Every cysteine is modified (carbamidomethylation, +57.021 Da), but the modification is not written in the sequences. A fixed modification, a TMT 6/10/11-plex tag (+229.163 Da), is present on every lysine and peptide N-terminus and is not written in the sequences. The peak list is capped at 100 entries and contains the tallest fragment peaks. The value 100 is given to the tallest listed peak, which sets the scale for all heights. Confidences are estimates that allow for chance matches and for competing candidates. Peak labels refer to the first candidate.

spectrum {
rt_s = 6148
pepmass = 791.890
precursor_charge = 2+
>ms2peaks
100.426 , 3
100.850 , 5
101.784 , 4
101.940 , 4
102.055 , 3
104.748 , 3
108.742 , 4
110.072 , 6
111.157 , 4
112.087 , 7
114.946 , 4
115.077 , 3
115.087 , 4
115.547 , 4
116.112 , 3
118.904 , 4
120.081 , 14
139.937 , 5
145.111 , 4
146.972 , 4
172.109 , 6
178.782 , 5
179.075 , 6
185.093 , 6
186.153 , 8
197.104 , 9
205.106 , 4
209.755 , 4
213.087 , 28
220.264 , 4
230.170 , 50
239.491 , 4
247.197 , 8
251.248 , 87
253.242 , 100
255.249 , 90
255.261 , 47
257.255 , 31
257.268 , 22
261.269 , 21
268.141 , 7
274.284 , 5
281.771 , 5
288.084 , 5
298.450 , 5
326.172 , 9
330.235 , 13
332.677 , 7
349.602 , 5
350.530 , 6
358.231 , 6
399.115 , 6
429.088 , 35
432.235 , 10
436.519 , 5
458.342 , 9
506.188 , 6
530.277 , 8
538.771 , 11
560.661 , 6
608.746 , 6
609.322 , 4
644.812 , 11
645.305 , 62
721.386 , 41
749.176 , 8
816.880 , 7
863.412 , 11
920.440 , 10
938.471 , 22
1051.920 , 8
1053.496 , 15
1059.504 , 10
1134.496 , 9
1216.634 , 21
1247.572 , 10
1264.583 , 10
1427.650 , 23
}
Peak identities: 112.087 is imm R-NH3, 120.081 is imm F, 230.170 is whole tag, 330.235 is a1, 358.231 is b1, 530.277 is b3, 538.771 is b8++, 644.812 is b10++, 645.305 is b4, 863.412 is b6, 920.440 is b7, 938.471 is y8, 1053.496 is y9, 1059.504 is b8-NH3
Putative IDs:
1. QGDDFAGRPDLY [secure, 99%]
Modified residues: only the fixed ones | Elemental formula: C67[13C]4H104N17[15N]O23 | Matched intensity: 23% | Bonds covered: 7 of 11 | Protein: Cytochrome P450 1A (A0A3Q2CQH2) | Protein positions: 104-115 | Precursor neutral mass: 1581.765 Da | Peptide ends: one end was not made by the enzyme | Stretches of unproven order: G2-D3, F5-A6, P9-D10, L11-Y12

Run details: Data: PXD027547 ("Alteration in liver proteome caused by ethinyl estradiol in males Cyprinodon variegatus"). Source organism: Cyprinodon variegatus. The sample: run type: fraction series; material: liver; sex: male; TMT mix: 5 ethinyl estradiol 100 ng/L pools and 5 solvent control (DMSO) pools; time: 7 days exposure. Digestion: trypsin. MS used: LTQ Orbitrap Elite.